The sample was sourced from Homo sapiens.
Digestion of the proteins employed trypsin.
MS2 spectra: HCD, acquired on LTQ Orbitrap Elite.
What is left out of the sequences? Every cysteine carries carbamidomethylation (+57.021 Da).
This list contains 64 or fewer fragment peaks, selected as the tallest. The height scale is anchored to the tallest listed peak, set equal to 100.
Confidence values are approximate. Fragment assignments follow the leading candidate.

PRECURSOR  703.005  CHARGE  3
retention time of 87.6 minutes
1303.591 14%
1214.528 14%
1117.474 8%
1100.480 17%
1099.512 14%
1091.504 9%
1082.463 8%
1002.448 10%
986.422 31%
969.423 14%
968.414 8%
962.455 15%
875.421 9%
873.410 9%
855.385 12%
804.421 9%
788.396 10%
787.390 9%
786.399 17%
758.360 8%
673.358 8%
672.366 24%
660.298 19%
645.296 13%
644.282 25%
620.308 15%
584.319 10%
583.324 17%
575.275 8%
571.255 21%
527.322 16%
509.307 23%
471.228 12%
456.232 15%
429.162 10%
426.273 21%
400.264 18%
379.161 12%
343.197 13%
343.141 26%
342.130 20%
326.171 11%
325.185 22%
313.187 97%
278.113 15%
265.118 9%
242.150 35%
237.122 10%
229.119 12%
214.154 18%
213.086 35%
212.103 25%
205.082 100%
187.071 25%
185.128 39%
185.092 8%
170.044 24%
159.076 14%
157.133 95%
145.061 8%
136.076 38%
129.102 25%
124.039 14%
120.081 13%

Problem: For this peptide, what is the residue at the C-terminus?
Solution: Alanine, i.e. A.

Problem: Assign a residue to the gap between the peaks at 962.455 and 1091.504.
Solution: The difference is 129.049, which corresponds to glutamate (E), residue mass 129.043.

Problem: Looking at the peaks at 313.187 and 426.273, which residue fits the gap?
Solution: The spacing comes out at 113.086. That corresponds to leucine or isoleucine (L/I), residue mass 113.084.

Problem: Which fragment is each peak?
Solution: 136.076 imm. Y, 157.133 a2+, 185.092 PD-CO internal, 185.128 b2+, 187.071 y2-H2O+, 205.082 y2+, 212.103 NP internal, 213.086 PD internal, 214.154 IQ-CO internal, 229.119 ID internal, 237.122 TY-CO internal, 242.150 IQ internal, 265.118 TY internal, 278.113 YN internal, 313.187 b3+, 325.185 QLT-H2O internal, 342.130 PDE internal, 343.141 PNM internal, 343.197 QLT internal, 379.161 TYN internal, 426.273 b4+, 429.162 PDES internal, 509.307 b5-H2O+, 527.322 b5+, 571.255 PNMID internal, 660.298 y6+, 672.366 b6-H2O+, 673.358 b6-NH3+, 786.399 b7-H2O+, 787.390 b7-NH3+, 788.396 y7+, 804.421 b7+, 875.421 y8+, 962.455 y9+, 1091.504 y10+, 1303.591 y12+

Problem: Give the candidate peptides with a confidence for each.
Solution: AIQLTYNPDESSKPNMIDA, 99%

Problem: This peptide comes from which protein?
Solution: Fibrinogen gamma chain (FGG, P02679), residues 89 to 107.

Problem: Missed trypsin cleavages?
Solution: There are none.

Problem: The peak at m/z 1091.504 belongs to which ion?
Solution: It is y10+ at m/z 1091.504: the last 10 residues (ESSKPNMIDA), charge 1+.